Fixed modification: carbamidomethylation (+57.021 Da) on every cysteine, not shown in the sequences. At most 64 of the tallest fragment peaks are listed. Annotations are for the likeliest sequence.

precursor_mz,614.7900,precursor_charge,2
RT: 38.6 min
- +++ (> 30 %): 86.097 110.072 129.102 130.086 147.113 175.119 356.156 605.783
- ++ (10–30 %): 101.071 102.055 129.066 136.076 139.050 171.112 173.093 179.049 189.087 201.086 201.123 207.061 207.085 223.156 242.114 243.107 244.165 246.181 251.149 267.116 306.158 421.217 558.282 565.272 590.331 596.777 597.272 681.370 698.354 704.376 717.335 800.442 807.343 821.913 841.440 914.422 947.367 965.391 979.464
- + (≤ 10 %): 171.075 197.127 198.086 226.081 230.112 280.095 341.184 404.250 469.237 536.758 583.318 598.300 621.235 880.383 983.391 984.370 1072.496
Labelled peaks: 129.102 y1-H2O, 147.113 y1, 605.783 prec-H2O++, 130.086 y1-NH3, 110.072 H immonium, 246.181 y2, 704.376 y6, 590.331 y5, 841.440 y7, 965.391 b10-H2O, 129.066 a2, 139.050 b2-H2O, 565.272 y11++, 421.217 y7++, 536.758 y10++, 621.235 b7-H2O, 983.391 b10, 404.250 y4, 226.081 b3-H2O, 1072.496 y10
Likeliest peptide: [Acetyl]-GGSGSHNWGTVK, 99%
Modifications: acetylation on the N-terminus | Elemental formula: C52H77N17O18 | Theoretical neutral mass: 1227.5632 Da | Intensity explained: 45% | Organism: Homo sapiens

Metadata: In terms of species, the sample is from Homo sapiens. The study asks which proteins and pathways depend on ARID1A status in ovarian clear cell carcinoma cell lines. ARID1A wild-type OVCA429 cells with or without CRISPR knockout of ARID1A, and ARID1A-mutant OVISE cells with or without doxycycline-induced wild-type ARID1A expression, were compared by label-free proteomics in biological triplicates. Recorded for this sample: strain: OVISE; material: cultured cells; genotype: ARID1A mutant with tet-inducible wild-type ARID1A; treatment: vehicle (DMSO); time: 96 h; medium: RPMI 1640 with 10% fetal calf serum. Digestion: trypsin. For these spectra the fragmentation method was HCD.